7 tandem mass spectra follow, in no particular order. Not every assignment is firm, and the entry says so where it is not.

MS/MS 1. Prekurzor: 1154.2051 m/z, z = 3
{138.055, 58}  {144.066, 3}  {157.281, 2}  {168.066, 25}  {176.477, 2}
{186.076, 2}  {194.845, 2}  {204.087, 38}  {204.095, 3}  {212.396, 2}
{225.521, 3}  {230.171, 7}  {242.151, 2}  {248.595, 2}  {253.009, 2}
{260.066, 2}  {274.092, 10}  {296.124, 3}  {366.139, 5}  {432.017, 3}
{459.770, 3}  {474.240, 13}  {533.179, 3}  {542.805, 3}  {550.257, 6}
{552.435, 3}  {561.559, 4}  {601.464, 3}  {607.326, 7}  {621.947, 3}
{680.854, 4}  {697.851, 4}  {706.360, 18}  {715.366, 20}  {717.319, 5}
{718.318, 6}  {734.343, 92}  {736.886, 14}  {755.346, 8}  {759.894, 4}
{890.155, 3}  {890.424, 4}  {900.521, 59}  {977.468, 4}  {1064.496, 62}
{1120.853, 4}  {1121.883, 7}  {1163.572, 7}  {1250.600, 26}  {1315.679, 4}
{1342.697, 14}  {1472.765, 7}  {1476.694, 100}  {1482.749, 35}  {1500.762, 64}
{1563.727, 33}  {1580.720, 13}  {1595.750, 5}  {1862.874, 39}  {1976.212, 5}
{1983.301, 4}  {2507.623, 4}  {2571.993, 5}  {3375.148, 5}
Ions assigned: 550.257: y6 | 734.343: y8 +PS | 977.468: y11 +GSV | 1064.496: y12 +S | 1163.572: y13 +V | 1250.600: y14 +S | 1476.694: y16 +PE | 1563.727: y17 +S | 1862.874: y20 +PTT | 474.240: b2 +(+229.16)-ED | 717.319: y8-NH3 | 900.521: b4-H3PO4 | 542.805: b6-H3PO4 2+ | 607.326: b7-H3PO4 2+ | 1342.697: b8-H3PO4 | 715.366: b9-H3PO4 2+ | 755.346: b9-H2O 2+ | 1500.762: b10-H3PO4 | 1580.720: b10-H2O | 230.171: whole tag
First choice: (+229.16)-EDK(+229.16)S(+79.97)PSEESAPTTSPESVSGSVPSSGSSGR
Match confidence: 0.65
Other contenders: (+229.16)-EDK(+229.16)SPS(+79.97)EESAPTTSPESVSGSVPSSGSSGR (confidence 0.30)
From protein: UV excision repair protein RAD23 homolog A (RAD23A, P54725) | Species: Homo sapiens | Neutral mass: 3459.593 Da

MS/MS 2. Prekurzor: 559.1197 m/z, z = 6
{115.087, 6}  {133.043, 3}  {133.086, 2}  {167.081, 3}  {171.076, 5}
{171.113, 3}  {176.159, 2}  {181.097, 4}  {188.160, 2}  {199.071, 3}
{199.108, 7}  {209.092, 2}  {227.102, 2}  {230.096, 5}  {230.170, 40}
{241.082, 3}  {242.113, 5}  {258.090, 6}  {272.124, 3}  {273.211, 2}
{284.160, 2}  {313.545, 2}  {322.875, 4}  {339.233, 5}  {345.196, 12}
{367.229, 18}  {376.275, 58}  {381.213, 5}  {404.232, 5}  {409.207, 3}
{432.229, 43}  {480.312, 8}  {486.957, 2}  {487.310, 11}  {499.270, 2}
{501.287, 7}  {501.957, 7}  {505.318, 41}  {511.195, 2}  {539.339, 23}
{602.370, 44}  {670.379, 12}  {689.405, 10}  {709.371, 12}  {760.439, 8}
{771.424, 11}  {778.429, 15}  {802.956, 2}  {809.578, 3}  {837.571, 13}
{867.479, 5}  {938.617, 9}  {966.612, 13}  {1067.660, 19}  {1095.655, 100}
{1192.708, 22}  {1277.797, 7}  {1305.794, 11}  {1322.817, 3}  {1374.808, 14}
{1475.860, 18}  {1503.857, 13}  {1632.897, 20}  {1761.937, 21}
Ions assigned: 376.275: y1 +K(+229.16) | 505.318: y2 +E | 602.370: y3 +P | 689.405: y4 +S | 760.439: y5 +A | 367.229: b1 +(+229.16)-H | 480.312: b2 +I | 837.571: b3 +K(+229.16) | 966.612: b4 +E | 322.875: b4 3+ | 1095.655: b5 +E | 1192.708: b6 +P | 1305.794: b7 +L | 487.310: y2-H2O | 1374.808: b8-H3PO4 | 1503.857: b9-H3PO4 | 1632.897: b10-H3PO4 | 1761.937: b11-H3PO4 | 339.233: a1 | 809.578: a3 | 938.617: a4 | 1067.660: a5 | 1277.797: a7 | 199.108: internal EP-CO | 209.092: internal EP-H2O | 227.102: internal EP | 230.096: internal PC(+57.02)-CO | 258.090: internal PC(+57.02) | 133.043: immonium C(cam) | 230.170: whole tag
First choice: (+229.16)-HIK(+229.16)EEPLS(+79.97)EEEPC(+57.02)TSTAIASPEK(+229.16)
Match confidence: 0.90
Calculated monoisotopic mass: 3348.6769 Da | Backbone bonds with an ion: 12 of 22 | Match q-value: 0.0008 | From protein: Nucleolar protein 58 (NOP58, Q9Y2X3) | Species: Homo sapiens | Neutral mass: 3348.675 Da

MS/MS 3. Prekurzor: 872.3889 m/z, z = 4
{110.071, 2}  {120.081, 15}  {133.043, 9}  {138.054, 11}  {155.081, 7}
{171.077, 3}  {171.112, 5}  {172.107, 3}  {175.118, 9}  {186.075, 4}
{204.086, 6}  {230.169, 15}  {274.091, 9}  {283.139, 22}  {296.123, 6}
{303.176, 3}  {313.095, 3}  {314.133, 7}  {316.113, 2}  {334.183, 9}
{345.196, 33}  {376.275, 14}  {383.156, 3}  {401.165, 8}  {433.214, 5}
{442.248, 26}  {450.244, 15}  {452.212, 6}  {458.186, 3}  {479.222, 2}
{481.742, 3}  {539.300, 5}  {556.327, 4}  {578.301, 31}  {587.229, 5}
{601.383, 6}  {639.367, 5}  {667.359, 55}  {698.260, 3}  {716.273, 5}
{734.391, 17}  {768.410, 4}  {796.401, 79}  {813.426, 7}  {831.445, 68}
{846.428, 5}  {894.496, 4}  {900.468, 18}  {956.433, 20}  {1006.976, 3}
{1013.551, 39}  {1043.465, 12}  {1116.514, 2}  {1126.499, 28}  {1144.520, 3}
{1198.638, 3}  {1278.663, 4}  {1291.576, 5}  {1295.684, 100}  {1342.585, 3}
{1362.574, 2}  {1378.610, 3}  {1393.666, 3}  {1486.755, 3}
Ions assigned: 175.118: y1 +R | 303.176: y2 +Q | 450.244: y3 +F | 578.301: y4 +Q | 734.391: y6 +GV | 831.445: y7 +P | 1393.666: y12 | 345.196: b1 +(+229.16)-D | 442.248: b2 +P | 539.300: b3 +P | 667.359: b4 +Q | 796.401: b5 +E | 956.433: b6 +C(+57.02) | 1043.465: b7 +S | 1144.520: b8 +T | 1291.576: b9 +F | 1378.610: b10 +S | 433.214: y3-NH3 | 900.468: y8-H3PO4 | 1013.551: y9-H3PO4 | 1198.638: y11-H3PO4 | 1295.684: y12-H3PO4 | 1126.499: b8-H2O | 639.367: a4 | 768.410: a5 | 1116.514: a8 | 155.081: internal PG | 283.139: internal PGQ | 296.123: internal PTD-H2O | 314.133: internal PTD | 316.113: internal GEE | 401.165: internal SPTD | 452.212: internal PPQE | 458.186: internal PTDSG | 587.229: internal PTDSGE | 120.081: immonium F | 133.043: immonium C(cam) | 230.169: whole tag
First choice: (+229.16)-DPPQEC(+57.02)STFSPTDSGEEPGQLS(+79.97)PGVQFQR
Match confidence: 0.99
Calculated monoisotopic mass: 3485.5285 Da | Backbone bonds with an ion: 17 of 28 | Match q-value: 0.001 | From protein: Cyclin-dependent kinase 18 (CDK18, Q07002) | Species: Homo sapiens | Neutral mass: 3485.526 Da

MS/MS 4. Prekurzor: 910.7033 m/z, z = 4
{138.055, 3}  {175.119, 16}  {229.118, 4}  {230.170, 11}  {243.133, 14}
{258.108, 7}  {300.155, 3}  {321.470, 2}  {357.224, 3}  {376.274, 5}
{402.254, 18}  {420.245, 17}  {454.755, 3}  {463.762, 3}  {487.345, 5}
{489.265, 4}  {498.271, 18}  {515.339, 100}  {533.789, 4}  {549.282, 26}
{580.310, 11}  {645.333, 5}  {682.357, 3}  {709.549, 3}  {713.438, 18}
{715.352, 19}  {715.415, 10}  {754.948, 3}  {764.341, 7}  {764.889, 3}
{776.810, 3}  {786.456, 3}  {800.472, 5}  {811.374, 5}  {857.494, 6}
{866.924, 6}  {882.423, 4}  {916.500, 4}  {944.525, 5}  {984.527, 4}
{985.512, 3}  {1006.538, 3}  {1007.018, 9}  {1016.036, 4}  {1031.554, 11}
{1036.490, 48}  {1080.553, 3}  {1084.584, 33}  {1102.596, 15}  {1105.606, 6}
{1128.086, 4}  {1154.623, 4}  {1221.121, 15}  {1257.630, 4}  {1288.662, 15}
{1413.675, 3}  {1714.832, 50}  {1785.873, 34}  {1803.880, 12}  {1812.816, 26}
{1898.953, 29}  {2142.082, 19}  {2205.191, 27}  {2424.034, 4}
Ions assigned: 175.119: y1 +R | 549.282: y5 | 811.374: y7 +FD | 882.423: y8 +A | 1036.490: y10 +PG | 764.341: y14 2+ | 1812.816: y17 +GEV | 402.254: b2 +(+229.16)-TA | 515.339: b3 +L | 713.438: b5 +PT | 800.472: b6 +S | 857.494: b7 +G | 944.525: b8 +S | 1031.554: b9 +S | 1102.596: b10 +A | 1288.662: b12 +GE | 715.352: y14-H3PO4 2+ | 764.889: y15-H3PO4 2+ | 1714.832: y17-H3PO4 | 1785.873: y18-H3PO4 | 1898.953: y19-H3PO4 | 1006.538: y20-H3PO4 2+ | 1084.584: b10-H2O | 487.345: a3 | 229.118: internal EV | 243.133: internal EL | 258.108: internal AGE | 300.155: internal GEL | 230.170: whole tag
First choice: (+229.16)-TALPTSGSSAGELELLAGEVPARS(+79.97)PGAFDMSGVR
Match confidence: 0.99
Calculated monoisotopic mass: 3638.7854 Da | Backbone bonds with an ion: 16 of 33 | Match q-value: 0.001 | From protein: Epsin-1 (EPN1, Q9Y6I3) | Species: Homo sapiens | Neutral mass: 3638.784 Da

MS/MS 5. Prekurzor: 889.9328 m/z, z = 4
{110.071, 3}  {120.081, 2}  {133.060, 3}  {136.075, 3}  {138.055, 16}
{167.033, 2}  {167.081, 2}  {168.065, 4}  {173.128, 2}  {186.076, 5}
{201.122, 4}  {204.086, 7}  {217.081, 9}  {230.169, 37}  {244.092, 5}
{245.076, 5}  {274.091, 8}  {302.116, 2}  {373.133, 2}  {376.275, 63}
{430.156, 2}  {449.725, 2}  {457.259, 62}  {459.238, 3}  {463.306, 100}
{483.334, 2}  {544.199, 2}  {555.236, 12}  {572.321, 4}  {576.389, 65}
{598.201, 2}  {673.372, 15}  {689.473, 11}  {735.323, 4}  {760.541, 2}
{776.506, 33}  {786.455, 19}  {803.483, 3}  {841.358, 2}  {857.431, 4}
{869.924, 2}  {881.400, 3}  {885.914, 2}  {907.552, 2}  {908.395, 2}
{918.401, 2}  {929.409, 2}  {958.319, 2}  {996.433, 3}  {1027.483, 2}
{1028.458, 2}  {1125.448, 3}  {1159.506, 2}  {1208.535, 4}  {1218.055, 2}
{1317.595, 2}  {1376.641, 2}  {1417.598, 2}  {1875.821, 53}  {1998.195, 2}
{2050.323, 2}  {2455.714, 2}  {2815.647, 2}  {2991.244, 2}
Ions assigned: 376.275: y1 +K(+229.16) | 463.306: y2 +S | 576.389: y3 +L | 689.473: y4 +L | 776.506: y5 +S | 907.552: y6 +M | 555.236: b3 +(+229.16)-SGT(+79.97) | 881.400: b6 +PTQ | 1875.821: b12 | 457.259: b3-H3PO4 | 735.323: b5-H2O | 1027.483: b8-H3PO4 | 929.409: b12-H2O 2+ | 1028.458: b14-H2O 2+ | 1159.506: b17-NH3 2+ | 1208.535: b18-H2O 2+ | 173.128: internal SL-CO | 201.122: internal SL | 217.081: internal DT | 244.092: internal QD | 245.076: internal DE | 373.133: internal QDE | 230.169: whole tag
First choice: (+229.16)-SGT(+79.97)PTQDEM(+15.99)MDK(+229.16)PTSSSVDTMSLLSK(+229.16)
Match confidence: 0.70
Other contenders: (+229.16)-S(+79.97)GTPTQDEM(+15.99)MDK(+229.16)PTSSSVDTMSLLSK(+229.16) (confidence 0.10); (+229.16)-S(+79.97)GTPTQDEMM(+15.99)DK(+229.16)PTSSSVDTMSLLSK(+229.16) (confidence 0.05)
From protein: Regulation of nuclear pre-mRNA domain-containing protein 2 (RPRD2, Q5VT52) | Species: Homo sapiens | Neutral mass: 3555.702 Da

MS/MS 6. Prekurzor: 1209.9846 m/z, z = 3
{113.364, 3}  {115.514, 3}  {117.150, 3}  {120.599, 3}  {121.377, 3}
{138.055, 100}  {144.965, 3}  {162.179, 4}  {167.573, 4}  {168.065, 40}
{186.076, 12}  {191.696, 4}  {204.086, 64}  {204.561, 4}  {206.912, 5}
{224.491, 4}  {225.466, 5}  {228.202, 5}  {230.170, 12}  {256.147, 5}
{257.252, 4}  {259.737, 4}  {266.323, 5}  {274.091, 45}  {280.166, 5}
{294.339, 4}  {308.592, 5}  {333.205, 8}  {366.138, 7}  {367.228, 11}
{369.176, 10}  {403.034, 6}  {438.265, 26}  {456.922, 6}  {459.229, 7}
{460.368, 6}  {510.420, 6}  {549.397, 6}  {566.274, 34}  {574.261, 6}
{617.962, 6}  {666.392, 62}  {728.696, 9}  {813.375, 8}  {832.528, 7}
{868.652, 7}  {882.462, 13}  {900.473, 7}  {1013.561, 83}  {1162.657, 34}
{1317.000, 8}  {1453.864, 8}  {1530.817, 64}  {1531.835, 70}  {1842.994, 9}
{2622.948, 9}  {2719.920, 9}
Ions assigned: 666.392: y6 | 1162.657: y11 | 1530.817: y15 | 367.228: b1 +(+229.16)-H | 438.265: b2 +A | 900.473: b6 | 1013.561: b7 +I | 882.462: b6-H2O | 369.176: internal PAEA | 574.261: internal PLS(+79.97)PV | 230.170: whole tag
First choice: (+229.16)-HAPTYTIPLS(+79.97)PVLSPTLPAEAPTAQVPPSLPR
Match confidence: 0.45
Other contenders: (+229.16)-HAPTYTIPLSPVLS(+79.97)PTLPAEAPTAQVPPSLPR (confidence 0.10)
Neutral mass: 3626.932 Da

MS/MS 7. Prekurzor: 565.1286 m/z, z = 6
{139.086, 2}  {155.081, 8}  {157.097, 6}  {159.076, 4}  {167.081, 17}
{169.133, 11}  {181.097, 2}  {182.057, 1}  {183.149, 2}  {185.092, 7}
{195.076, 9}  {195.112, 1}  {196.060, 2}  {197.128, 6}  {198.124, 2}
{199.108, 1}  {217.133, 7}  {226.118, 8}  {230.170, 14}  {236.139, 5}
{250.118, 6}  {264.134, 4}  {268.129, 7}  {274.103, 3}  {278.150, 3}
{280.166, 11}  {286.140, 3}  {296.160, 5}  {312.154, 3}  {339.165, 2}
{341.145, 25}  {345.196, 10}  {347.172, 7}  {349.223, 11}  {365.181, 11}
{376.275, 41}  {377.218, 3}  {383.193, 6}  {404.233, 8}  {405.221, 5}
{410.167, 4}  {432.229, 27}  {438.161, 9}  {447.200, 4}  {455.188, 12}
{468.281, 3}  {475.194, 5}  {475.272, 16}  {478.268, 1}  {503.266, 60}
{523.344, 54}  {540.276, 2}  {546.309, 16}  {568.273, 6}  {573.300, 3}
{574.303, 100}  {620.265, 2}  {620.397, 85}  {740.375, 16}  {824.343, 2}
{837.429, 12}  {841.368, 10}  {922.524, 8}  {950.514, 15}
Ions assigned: 376.275: y1 +K(+229.16) | 523.344: y2 +F | 620.397: y3 +P | 345.196: b1 +(+229.16)-D | 432.229: b2 +S | 503.266: b3 +A | 574.303: b4 +A | 740.375: b6-H3PO4 | 837.429: b7-H3PO4 | 950.514: b8-H3PO4 | 404.233: a2 | 475.272: a3 | 546.309: a4 | 155.081: internal PG | 157.097: internal SP-CO | 159.076: internal SA | 167.081: internal SP-H2O | 169.133: internal PV-CO | 181.097: internal PT-H2O | 185.092: internal SP | 195.112: internal PP | 197.128: internal PV | 199.108: internal PT | 226.118: internal PGA | 268.129: internal PTS-H2O | 274.103: internal SAD | 278.150: internal PPT-H2O | 286.140: internal PTS | 296.160: internal PPT | 312.154: internal DPV | 341.145: internal PGAD | 383.193: internal ADPV | 455.188: internal PGADN | 475.194: internal PS(+79.97)PI | 568.273: internal PGADNL | 230.170: whole tag
First choice: (+229.16)-DSAAPS(+79.97)PIPGADNLSADPVVSPPTSIPFK(+229.16)
Match confidence: 0.90
Calculated monoisotopic mass: 3384.7260 Da | Backbone bonds with an ion: 7 of 28 | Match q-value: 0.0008 | From protein: FK506-binding protein 15 (FKBP15, Q5T1M5) | Species: Homo sapiens | Neutral mass: 3384.728 Da

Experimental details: The specimen is from Homo sapiens. The protease used was trypsin. Spectrometer: Q Exactive. Charge deconvolution was applied to those fragments whose charge was readable.